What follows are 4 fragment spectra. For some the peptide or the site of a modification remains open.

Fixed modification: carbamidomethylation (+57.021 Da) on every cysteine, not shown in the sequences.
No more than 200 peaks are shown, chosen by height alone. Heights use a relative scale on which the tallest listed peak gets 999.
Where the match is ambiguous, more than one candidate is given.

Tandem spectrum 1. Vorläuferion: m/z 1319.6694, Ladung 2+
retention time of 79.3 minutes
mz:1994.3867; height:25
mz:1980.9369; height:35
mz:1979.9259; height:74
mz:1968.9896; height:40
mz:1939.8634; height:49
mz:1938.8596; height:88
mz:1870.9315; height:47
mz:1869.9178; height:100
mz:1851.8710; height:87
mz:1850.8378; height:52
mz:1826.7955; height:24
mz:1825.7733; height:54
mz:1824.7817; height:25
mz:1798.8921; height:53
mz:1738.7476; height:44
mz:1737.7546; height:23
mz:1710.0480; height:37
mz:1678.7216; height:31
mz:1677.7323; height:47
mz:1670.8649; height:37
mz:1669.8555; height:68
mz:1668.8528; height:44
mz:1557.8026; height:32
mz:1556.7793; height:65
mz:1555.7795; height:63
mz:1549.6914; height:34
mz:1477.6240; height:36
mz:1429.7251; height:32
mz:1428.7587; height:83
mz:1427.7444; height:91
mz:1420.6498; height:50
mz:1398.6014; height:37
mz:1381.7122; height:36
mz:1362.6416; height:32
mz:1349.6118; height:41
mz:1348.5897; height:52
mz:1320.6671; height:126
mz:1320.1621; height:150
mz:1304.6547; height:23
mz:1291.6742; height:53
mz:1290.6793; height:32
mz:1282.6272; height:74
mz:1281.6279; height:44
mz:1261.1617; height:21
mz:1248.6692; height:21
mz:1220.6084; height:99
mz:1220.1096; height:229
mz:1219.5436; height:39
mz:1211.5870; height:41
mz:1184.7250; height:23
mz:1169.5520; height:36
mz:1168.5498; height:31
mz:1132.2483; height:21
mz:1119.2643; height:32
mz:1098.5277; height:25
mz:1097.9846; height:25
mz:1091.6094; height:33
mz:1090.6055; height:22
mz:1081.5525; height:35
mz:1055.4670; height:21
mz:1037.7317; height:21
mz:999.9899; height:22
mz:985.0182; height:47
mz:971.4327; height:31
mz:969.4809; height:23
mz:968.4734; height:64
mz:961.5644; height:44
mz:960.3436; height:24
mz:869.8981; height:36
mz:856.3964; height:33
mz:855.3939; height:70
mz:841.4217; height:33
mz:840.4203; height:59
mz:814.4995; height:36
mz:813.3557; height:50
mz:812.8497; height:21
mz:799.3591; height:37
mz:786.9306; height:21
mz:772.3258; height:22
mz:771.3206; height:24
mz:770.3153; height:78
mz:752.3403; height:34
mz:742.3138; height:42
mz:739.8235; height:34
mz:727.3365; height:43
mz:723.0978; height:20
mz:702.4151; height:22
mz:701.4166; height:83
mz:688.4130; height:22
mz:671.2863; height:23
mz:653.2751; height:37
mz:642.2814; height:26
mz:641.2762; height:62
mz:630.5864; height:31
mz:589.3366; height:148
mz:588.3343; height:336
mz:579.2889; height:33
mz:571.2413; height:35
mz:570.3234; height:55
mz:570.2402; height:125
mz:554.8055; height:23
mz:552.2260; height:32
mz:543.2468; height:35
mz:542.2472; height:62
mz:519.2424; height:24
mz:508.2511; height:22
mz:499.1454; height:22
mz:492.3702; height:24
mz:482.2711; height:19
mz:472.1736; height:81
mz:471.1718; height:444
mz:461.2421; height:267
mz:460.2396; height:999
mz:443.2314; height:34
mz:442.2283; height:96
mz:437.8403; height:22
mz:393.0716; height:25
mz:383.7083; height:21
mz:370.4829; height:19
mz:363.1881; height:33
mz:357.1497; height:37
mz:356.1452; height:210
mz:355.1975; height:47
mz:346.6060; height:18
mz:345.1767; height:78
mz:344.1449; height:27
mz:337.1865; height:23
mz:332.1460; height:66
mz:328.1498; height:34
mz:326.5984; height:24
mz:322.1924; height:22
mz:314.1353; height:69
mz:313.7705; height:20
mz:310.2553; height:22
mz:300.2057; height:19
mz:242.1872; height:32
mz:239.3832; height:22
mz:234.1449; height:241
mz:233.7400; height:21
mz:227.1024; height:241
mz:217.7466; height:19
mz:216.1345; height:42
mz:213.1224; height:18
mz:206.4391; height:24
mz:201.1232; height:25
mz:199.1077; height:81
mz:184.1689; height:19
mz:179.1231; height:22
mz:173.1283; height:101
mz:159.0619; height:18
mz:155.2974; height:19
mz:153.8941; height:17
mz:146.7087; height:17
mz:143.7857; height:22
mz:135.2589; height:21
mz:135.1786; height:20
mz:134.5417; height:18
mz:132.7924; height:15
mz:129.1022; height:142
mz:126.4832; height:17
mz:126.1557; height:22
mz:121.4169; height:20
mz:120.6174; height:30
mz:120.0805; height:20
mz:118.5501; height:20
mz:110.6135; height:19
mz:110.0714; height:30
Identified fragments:
234.1449	y_2
363.1881	y_3
460.2396	y_4
588.3343	y_5
701.4166	y_6
814.4995	y_7
961.5644	y_8
1090.6055	y_9
1290.6793	y_11
1427.7444	y_12
1555.7795	y_13
201.1232	b_2
671.2863	b_6
1211.5870	b_11
1677.7323	b_15
129.1022	y_1-H2O
216.1345	y_2-H2O
345.1767	y_3-H2O
442.2283	y_4-H2O
570.3234	y_5-H2O
653.2751	b_6-H2O
752.3403	b_7-H2O
1081.5525	b_19-NH3++
173.1283	a_2
314.1353	PES internal
337.1865	KPE-H2O internal
344.1449	EDV internal
355.1975	KPE internal
356.1452	PEE internal
471.1718	PEED internal
508.2511	EIQH internal
519.2424	EEFL internal
570.2402	PEEDV internal
641.2762	PEEDVA internal
110.0714	immonium H
120.0805	immonium F
357.1497	PEE internal iso1
443.2314	y_4-H2O iso1
461.2421	y_4 iso1
472.1736	PEED internal iso1
571.2413	PEEDV internal iso1
589.3366	y_5 iso1
642.2814	PEEDVA internal iso1
702.4151	y_6 iso1
1428.7587	y_12 iso1
1556.7793	y_13 iso1
1678.7216	b_15 iso1
Interpretation: SLPEEDVAEIQHAEEFLIKPESK (confidence 0.98)
Monoisotopic mass: 2637.3174 Da | Share of listed intensity explained: 49%

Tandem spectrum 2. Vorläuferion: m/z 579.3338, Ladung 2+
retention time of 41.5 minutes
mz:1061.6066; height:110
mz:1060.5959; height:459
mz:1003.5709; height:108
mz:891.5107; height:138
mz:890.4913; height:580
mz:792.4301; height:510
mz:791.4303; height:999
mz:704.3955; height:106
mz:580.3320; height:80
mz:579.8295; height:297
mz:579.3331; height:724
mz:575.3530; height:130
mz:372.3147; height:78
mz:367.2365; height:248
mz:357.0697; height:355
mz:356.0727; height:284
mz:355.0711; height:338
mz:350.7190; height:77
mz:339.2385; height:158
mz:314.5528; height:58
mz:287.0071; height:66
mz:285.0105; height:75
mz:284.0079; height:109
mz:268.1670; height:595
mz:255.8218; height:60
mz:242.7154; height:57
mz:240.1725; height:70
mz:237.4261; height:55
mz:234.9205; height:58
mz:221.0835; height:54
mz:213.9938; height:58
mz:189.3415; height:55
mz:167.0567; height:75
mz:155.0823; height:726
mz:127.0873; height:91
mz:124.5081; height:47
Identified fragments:
575.3530	y_5
704.3955	y_6
791.4303	y_7
890.4913	y_8
1003.5709	y_9
1060.5959	y_10
155.0823	b_2
268.1670	b_3
367.2365	b_4
127.0873	a_2
240.1725	a_3
339.2385	a_4
579.3331	precursor++
579.8295	precursor++ iso1
580.3320	precursor++ iso2
792.4301	y_7 iso1
1061.6066	y_10 iso1
Interpretation: PGLVSETLSVR (confidence 0.99)
Monoisotopic mass: 1156.6452 Da | Share of listed intensity explained: 74%

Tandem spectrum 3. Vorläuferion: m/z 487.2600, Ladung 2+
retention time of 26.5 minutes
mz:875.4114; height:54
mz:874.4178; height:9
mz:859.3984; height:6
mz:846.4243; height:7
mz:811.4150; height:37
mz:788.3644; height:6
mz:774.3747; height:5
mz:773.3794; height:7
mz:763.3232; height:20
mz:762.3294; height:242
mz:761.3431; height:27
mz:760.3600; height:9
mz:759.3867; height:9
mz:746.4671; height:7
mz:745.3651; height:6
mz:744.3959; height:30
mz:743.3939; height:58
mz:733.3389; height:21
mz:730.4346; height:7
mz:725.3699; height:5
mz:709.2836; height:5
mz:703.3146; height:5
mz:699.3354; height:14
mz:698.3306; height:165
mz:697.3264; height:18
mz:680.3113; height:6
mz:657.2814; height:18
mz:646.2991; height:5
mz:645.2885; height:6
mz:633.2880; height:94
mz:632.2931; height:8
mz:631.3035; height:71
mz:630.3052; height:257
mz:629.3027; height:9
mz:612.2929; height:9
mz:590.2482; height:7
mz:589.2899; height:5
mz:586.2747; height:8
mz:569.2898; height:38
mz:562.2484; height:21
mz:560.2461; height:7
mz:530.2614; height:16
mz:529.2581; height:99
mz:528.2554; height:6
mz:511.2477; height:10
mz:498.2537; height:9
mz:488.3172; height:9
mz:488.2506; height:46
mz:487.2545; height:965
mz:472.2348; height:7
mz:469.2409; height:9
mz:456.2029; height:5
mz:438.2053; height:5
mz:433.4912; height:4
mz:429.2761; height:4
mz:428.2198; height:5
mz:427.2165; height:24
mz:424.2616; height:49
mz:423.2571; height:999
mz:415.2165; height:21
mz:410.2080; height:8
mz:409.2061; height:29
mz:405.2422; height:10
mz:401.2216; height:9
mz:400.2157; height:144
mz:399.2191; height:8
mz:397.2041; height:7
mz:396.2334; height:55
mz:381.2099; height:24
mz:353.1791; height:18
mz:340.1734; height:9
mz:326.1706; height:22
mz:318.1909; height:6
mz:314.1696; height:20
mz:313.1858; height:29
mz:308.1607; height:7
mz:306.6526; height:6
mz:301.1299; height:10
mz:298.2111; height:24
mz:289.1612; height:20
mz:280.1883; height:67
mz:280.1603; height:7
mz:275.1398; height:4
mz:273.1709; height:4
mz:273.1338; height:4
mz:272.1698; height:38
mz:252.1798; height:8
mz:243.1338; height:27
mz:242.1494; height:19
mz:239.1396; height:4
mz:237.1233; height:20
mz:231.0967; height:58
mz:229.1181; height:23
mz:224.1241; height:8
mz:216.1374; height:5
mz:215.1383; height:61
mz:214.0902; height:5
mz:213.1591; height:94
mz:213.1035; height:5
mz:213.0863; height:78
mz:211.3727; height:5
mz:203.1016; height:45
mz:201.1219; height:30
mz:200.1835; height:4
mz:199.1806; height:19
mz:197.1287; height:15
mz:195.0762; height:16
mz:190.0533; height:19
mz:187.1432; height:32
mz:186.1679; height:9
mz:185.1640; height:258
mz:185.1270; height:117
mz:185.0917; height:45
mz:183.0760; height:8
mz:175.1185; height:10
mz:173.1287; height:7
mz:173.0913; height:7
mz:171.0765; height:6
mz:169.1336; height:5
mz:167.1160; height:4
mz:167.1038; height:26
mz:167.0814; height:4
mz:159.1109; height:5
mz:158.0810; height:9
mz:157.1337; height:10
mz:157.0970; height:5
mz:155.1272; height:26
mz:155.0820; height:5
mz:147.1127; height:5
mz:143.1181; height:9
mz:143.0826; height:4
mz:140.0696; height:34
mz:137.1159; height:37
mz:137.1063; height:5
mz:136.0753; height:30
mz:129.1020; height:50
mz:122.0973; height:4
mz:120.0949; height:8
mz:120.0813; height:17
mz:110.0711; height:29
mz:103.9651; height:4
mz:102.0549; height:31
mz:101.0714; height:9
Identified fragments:
175.1185	y_1
272.1698	y_2
213.1591	b_2
306.6526	y_5-H2O++
185.1640	a_2
101.0714	immonium Q
186.1679	a_2 iso1
273.1709	y_2 iso1
Interpretation: VLMTQ[Deamidated]QPR (confidence 0.45); alternatively VLMTQQ[Deamidated]PR (confidence 0.40)
These differ only in where the modification sits.

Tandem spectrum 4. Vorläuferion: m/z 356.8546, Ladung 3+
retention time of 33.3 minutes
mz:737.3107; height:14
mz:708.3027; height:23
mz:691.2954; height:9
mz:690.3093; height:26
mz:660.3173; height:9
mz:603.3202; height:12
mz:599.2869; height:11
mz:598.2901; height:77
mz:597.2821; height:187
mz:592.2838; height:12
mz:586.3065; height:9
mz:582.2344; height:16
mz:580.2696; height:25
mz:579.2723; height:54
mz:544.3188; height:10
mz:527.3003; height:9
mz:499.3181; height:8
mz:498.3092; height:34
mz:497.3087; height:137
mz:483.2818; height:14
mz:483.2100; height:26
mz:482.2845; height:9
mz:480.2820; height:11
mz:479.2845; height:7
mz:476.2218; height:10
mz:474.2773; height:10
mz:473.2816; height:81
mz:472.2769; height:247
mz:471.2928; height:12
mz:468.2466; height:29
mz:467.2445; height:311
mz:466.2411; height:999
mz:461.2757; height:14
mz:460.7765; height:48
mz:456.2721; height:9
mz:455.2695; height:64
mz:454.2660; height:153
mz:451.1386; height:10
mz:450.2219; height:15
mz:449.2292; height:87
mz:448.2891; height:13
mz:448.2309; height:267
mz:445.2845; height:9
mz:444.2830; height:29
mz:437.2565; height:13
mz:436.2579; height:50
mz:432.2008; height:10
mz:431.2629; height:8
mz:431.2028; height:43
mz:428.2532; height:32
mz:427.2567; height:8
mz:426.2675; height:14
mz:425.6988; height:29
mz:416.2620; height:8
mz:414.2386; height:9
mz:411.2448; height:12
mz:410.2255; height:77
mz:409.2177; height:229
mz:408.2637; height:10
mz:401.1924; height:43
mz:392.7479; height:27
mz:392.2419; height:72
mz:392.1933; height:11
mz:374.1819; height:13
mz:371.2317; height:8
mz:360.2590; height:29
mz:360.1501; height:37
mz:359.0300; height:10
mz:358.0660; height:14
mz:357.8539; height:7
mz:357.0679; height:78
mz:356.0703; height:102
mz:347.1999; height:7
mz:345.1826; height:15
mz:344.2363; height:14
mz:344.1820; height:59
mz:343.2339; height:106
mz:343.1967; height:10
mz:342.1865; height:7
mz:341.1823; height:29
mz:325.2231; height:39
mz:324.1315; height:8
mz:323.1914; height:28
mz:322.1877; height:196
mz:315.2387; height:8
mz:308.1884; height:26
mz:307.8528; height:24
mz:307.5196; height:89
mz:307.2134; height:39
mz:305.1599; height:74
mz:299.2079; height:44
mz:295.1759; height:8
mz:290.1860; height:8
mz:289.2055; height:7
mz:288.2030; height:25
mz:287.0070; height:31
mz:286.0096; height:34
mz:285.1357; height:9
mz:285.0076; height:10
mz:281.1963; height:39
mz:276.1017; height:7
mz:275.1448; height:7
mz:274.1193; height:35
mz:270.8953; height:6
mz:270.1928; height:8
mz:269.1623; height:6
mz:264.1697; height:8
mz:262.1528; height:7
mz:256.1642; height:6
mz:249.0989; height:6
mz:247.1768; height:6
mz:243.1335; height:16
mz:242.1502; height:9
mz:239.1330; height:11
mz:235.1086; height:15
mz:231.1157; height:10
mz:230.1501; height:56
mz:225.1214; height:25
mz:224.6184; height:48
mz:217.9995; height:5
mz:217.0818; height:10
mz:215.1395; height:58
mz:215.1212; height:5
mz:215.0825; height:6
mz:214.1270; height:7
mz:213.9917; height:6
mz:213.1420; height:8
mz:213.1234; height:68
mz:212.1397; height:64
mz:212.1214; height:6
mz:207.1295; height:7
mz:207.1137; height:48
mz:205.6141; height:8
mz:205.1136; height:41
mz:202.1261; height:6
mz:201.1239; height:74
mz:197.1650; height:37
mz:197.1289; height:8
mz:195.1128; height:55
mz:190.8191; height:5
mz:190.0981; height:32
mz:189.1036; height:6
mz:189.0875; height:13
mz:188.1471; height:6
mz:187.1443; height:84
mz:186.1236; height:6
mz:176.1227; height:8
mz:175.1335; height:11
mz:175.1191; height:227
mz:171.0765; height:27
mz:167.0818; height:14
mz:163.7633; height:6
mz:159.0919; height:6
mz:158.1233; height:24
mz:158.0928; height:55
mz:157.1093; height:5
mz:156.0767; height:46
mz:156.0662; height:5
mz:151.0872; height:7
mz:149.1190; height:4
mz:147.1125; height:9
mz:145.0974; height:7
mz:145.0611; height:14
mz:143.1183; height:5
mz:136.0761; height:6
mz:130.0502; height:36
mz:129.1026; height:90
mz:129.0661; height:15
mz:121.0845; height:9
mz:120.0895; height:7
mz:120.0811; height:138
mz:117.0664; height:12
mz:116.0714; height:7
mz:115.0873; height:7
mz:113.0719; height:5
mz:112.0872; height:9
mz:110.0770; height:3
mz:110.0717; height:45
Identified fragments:
175.1191	y_1
322.1877	y_2
409.2177	y_3
205.1136	y_3++
466.2411	y_4
597.2821	y_5
230.1501	b_2
343.2339	b_3
472.2769	b_4
603.3202	b_5
157.1093	y_1-H2O
158.0928	y_1-NH3
305.1599	y_2-NH3
392.1933	y_3-NH3
448.2309	y_4-H2O
224.6184	y_4-H2O++
579.2723	y_5-H2O
212.1397	b_2-H2O
213.1234	b_2-NH3
325.2231	b_3-H2O
454.2660	b_4-H2O
315.2387	a_3
444.2830	a_4
117.0664	GS-CO internal
145.0611	GS internal
187.1443	TI-CO internal
197.1289	TI-H2O internal
207.1137	SF-CO internal
215.1395	TI internal
235.1086	SF internal
243.1335	IQ[Deamidated] internal
276.1017	MGS internal
344.1820	TIQ[Deamidated] internal
112.0872	immonium R-NH3
120.0811	immonium F
121.0845	immonium F iso1
176.1227	y_1 iso1
188.1471	TI-CO internal iso1
205.6141	y_3++ iso1
213.1420	b_2-H2O iso1
214.1270	b_2-NH3 iso1
225.1214	y_4-H2O++ iso1
323.1914	y_2 iso1
344.2363	b_3 iso1
345.1826	TIQ[Deamidated] internal iso1
445.2845	a_4 iso1
455.2695	b_4-H2O iso1
456.2721	b_4-H2O iso2
467.2445	y_4 iso1
468.2466	y_4 iso2
473.2816	b_4 iso1
598.2901	y_5 iso1
Interpretation: KTIQ[Deamidated]MGSFR (confidence 0.99)
Monoisotopic mass: 1067.5434 Da | Share of listed intensity explained: 62%

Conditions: Sample from Homo sapiens. Protease used: trypsin. These are HCD spectra.